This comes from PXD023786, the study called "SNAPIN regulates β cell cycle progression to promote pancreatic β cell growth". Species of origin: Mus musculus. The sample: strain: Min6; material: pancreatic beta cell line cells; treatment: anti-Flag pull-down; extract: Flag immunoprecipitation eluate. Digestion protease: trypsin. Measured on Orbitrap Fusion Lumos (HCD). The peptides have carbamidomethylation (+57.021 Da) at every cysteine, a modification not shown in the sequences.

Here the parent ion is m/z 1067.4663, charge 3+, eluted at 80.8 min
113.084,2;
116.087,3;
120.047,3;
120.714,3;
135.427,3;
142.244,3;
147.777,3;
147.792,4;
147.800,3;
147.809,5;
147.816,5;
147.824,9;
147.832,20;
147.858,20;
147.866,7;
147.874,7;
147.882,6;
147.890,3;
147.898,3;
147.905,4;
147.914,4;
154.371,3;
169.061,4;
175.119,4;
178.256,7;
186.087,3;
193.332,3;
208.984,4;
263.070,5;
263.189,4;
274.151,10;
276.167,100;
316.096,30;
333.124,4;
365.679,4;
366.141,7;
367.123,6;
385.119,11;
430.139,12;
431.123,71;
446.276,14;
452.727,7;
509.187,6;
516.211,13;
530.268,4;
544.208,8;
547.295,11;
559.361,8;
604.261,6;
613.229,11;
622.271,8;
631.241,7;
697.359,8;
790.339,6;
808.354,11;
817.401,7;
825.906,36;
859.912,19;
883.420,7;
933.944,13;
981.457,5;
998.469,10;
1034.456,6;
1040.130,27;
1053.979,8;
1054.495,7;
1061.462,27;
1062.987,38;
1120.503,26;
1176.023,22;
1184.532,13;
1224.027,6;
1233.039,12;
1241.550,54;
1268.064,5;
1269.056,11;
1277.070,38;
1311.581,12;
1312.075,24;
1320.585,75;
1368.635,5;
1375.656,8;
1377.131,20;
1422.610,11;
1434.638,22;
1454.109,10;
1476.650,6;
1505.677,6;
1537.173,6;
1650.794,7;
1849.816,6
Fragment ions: 169.06 -> b2-NH3, 175.12 -> y1, 186.09 -> b2, 263.07 -> int(M[Oxidation]D), 274.15 -> y4^2, 276.17 -> y2, 316.10 -> b3-NH3, 333.12 -> b3, 430.14 -> b4-H2O, 431.12 -> b4-NH3, 452.73 -> y7^2, 530.27 -> y4-NH3, 544.21 -> b5-NH3, 547.30 -> y4, 631.24 -> b6-NH3, 697.36 -> y11^2, 817.40 -> y13-NH3^2, 825.91 -> y13^2, 883.42 -> y14^2, 933.94 -> y15^2, 998.47 -> y16^2, 1053.98 -> y17-H2O^2, 1061.46 -> p-H2O^3, 1062.99 -> y17^2, 1120.50 -> y18^2, 1176.02 -> y19-NH3^2, 1184.53 -> y19^2, 1233.04 -> y20-NH3^2, 1241.55 -> y20^2, 1268.06 -> y21-H2O^2, 1277.07 -> y21^2, 1311.58 -> y22-H2O^2, 1312.08 -> y22-NH3^2, 1320.59 -> y22^2, 1377.13 -> y23^2, 1434.64 -> y24^2, 1454.11 -> b25-H2O^2, 1650.79 -> y13
Proposed sequence: QGM[Oxidation]DLSANQDEETDQETFQLEIDRDTR
Match confidence: high
Elemental formula: C128H202N38O56S
Monoisotopic mass: 3199.3848 Da
Mass error: -2.4 ppm
Backbone bonds with an ion: 18 of 26
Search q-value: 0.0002
Measured neutral mass: 3199.377 Da
Residues whose order the peaks leave open: Q1-G2, Q15-E16, T17-L20, E21-D23, R24-D25